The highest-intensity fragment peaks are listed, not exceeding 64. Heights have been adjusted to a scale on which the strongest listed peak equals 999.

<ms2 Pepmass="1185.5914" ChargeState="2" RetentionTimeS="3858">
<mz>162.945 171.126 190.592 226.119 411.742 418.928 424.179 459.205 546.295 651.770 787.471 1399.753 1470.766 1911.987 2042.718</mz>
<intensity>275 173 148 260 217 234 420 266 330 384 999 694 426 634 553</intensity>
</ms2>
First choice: [Acetyl]-SDLTPQSEAPTPTTDKITQAAR
Reliability: low, 60%
Not ruled out: none found
Precursor neutral mass: 2369.168 Da
Peak labels: 226.119 internal PQ | 459.205 b4 | 546.295 y5 | 787.471 y7 | 1399.753 y13 | 1470.766 y14 | 1911.987 y18

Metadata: Conditions of this sample: organism: Carassius carassius. The digesting enzyme was trypsin. What were the spectra measured on? Q Exactive.